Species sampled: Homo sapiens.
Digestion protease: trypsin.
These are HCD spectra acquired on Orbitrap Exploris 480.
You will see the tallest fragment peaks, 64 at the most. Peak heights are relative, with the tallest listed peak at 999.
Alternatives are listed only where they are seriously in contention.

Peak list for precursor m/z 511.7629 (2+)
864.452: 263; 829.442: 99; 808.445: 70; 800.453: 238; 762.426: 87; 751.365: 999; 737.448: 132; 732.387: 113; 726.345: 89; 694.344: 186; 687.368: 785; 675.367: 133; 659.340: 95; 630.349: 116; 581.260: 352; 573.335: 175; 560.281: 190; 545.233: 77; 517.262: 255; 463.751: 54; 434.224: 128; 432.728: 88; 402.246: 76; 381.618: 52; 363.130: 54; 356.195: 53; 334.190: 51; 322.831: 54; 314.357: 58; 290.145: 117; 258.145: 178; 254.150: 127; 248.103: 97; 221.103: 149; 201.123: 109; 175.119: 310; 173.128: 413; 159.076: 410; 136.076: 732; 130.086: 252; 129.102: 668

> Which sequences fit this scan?
1) ASLGIM[+15.9949]GTEK [almost certain]

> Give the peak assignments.
y(7)+ 751.365 | y(7)-CH4SO+ 687.368 | y(1)-H2O+ 129.102 | b(2)+ 159.076 | y(5)+ 581.260 | y(8)+ 864.452 | y(5)-CH4SO+ 517.262 | y(1)-NH3+ 130.086 | y(8)-CH4SO+ 800.453 | y(6)+ 694.344 | y(2)-H2O+ 258.145 | y(4)+ 434.224 | b(3)-H2O+ 254.150 | y(6)-CH4SO+ 630.349 | y(8)++ 432.728

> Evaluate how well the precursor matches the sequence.
Theoretical m/z = 511.7630, thus error = -0.1 ppm.

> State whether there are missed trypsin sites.
None were missed.

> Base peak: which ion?
At m/z 751.365 the ion is y(7)+, which denotes the last 7 residues (GIMGTEK), charge 1+.